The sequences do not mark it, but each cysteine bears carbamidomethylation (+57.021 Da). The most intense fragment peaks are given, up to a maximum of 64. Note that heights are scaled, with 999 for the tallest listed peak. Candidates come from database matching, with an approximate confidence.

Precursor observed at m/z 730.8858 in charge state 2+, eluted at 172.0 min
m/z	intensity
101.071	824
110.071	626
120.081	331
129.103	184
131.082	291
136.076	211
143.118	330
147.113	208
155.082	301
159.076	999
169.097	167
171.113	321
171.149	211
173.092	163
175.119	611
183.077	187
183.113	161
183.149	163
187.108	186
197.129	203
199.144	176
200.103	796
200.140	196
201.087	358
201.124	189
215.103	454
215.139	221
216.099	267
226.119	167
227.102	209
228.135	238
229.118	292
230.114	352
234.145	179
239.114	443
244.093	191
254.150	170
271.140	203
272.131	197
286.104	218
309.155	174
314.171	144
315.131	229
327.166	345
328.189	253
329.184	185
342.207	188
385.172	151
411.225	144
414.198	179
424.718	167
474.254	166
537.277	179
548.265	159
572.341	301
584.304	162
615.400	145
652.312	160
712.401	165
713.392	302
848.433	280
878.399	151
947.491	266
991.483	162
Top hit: SAAELTNIINEASK
Probability: 40%
Could also be: anything else, probability 60%
Peak annotations: 159.076 = b2, 230.114 = b3, 131.082 = a2, 147.113 = y1, 129.103 = y1-H2O, 234.145 = y2, 548.265 = y5

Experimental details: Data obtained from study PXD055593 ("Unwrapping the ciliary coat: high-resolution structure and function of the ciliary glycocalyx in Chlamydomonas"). The sample originates from Chlamydomonas reinhardtii. enzyme=trypsin. The mass spectrometer used was Q Exactive HF, with HCD as the fragmentation method.